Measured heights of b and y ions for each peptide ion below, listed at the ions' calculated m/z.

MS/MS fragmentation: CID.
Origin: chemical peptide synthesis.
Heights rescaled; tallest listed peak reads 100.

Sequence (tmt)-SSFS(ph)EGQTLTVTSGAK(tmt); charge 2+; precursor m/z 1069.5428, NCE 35
{317.202, 1} b(1)
{376.276, 34} y(1)
{404.234, 2} b(2)
{447.313, 4} y(2)
{503.311, 3} y(8)^2
{504.334, 7} y(3)
{551.303, 5} b(3)
{553.835, 2} y(9)^2
{591.366, 10} y(4)
{617.864, 3} y(10)^2
{646.375, 3} y(11)^2
{692.414, 26} y(5)
{718.301, 4} b(4)
{791.482, 15} y(6)
{794.395, 5} y(13)^2
{847.344, 14} b(5)
{867.929, 6} y(14)^2
{892.530, 41} y(7)
{904.365, 15} b(6)
{911.445, 15} y(15)^2
{1005.614, 100} y(8)
{1032.424, 37} b(7)
{1106.662, 12} y(9)
{1133.471, 3} b(8)
{1234.720, 7} y(10)
{1246.555, 5} b(9)
{1291.742, 25} y(11)
{1347.603, 5} b(10)
{1420.785, 15} y(12)
{1446.672, 5} b(11)
{1587.783, 2} y(13)
{1634.751, 2} b(13)
{1734.851, 2} y(14)
{1762.810, 12} b(15)
{1821.883, 2} y(15)

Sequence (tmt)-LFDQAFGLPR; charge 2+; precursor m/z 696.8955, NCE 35
{272.172, 5} y(2)
{343.254, 15} b(1)
{385.256, 1} y(3)
{442.277, 5} y(4)
{490.323, 9} b(2)
{589.346, 6} y(5)
{605.350, 100} b(3)
{660.383, 6} y(6)
{733.408, 8} b(4)
{788.441, 89} y(7)
{804.445, 12} b(5)
{903.468, 12} y(8)
{951.514, 7} b(6)
{1008.535, 17} b(7)
{1050.537, 28} y(9)
{1121.619, 21} b(8)
{1218.672, 3} b(9)

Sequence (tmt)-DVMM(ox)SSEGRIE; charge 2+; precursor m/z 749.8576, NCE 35
{345.197, 75} b(1)
{474.267, 75} y(4)
{619.789, 75} b(9)^2
{676.331, 100} b(10)^2
{1025.448, 50} b(7)
{1154.518, 25} y(10)

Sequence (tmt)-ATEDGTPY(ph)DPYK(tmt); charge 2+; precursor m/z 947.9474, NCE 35
{301.207, 1} b(1)
{376.276, 10} y(1)
{402.255, 2} b(2)
{531.298, 5} b(3)
{539.339, 1} y(2)
{636.392, 100} y(3)
{646.325, 51} b(4)
{703.346, 2} b(5)
{751.419, 2} y(4)
{804.394, 17} b(6)
{1091.501, 18} y(6)
{1144.476, 1} b(8)
{1192.549, 1} y(7)
{1249.570, 17} y(8)
{1259.503, 36} b(9)
{1364.597, 2} y(9)
{1519.619, 3} b(11)

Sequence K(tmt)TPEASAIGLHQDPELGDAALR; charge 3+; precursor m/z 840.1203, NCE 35
{430.277, 11} y(4)
{457.761, 1} b(7)^2
{514.303, 3} b(8)^2
{542.814, 6} b(9)^2
{545.304, 1} y(5)
{599.356, 9} b(10)^2
{602.326, 4} y(6)
{661.328, 5} y(12)^2
{667.885, 18} b(11)^2
{715.410, 6} y(7)
{717.870, 3} y(13)^2
{731.914, 16} b(12)^2
{746.381, 5} y(14)^2
{789.428, 100} b(13)^2
{802.923, 3} y(15)^2
{902.476, 5} b(15)^2
{914.514, 2} b(7)
{941.505, 61} y(9)
{959.018, 2} b(16)^2
{987.528, 2} b(17)^2
{1027.599, 4} b(8)
{1045.042, 19} b(18)^2
{1056.532, 8} y(10)
{1081.048, 1} y(21)^2
{1084.620, 3} b(9)
{1116.079, 1} b(20)^2
{1172.621, 6} b(21)^2
{1184.591, 5} y(11)
{1197.704, 7} b(10)
{1321.650, 2} y(12)
{1334.763, 1} b(11)
{1491.755, 1} y(14)
{1577.849, 1} b(13)

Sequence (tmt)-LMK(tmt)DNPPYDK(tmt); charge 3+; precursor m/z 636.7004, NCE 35
{343.254, 2} b(1)
{376.276, 20} y(1)
{416.280, 3} b(3)^2
{424.739, 12} y(5)^2
{473.793, 100} b(4)^2
{474.295, 37} b(2)
{491.303, 4} y(2)
{530.815, 38} b(5)^2
{579.341, 10} b(6)^2
{654.366, 3} y(3)
{709.399, 3} b(8)^2
{717.903, 2} y(8)^2
{751.419, 12} y(4)
{766.913, 19} b(9)^2
{783.424, 5} y(9)^2
{831.553, 3} b(3)
{848.472, 20} y(5)
{946.580, 4} b(4)
{962.514, 17} y(6)
{1060.623, 6} b(5)

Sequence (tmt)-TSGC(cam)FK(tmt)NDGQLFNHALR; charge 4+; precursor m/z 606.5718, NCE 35
{248.653, 5} y(4)^2
{288.203, 1} y(2)
{305.675, 1} y(5)^2
{359.240, 3} y(3)
{379.209, 2} y(6)^2
{435.751, 5} y(7)^2
{475.271, 4} b(3)
{496.299, 5} y(4)
{499.780, 3} y(8)^2
{528.291, 9} y(9)^2
{547.972, 2} y(12)^3
{570.318, 61} b(6)^2
{585.804, 100} y(10)^2
{596.995, 17} y(13)^3
{610.342, 2} y(5)
{627.339, 4} b(7)^2
{635.302, 4} b(4)
{642.826, 3} y(11)^2
{650.339, 2} y(14)^3
{669.346, 1} y(15)^3
{684.853, 15} b(8)^2
{689.016, 4} b(14)^3
{698.356, 2} y(16)^3
{712.695, 3} b(15)^3
{713.363, 6} b(9)^2
{750.389, 6} b(16)^3
{757.410, 12} y(6)
{777.393, 20} b(10)^2
{782.370, 1} b(5)
{821.455, 3} y(12)^2
{833.935, 9} b(11)^2
{870.494, 4} y(7)
{907.469, 2} b(12)^2
{964.490, 2} b(13)^2
{1055.574, 2} y(9)

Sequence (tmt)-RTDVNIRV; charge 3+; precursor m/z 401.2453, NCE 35
{193.639, 2} b(1)^2
{244.163, 5} b(2)^2
{274.187, 2} y(2)
{300.695, 8} y(5)^2
{301.677, 100} b(3)^2
{351.211, 8} b(4)^2
{358.208, 8} y(6)^2
{386.271, 20} b(1)
{387.271, 13} y(3)
{408.232, 13} b(5)^2
{464.774, 9} b(6)^2
{487.319, 2} b(2)
{501.314, 19} y(4)
{542.825, 1} b(7)^2
{600.383, 41} y(5)
{602.346, 2} b(3)
{715.410, 1} y(6)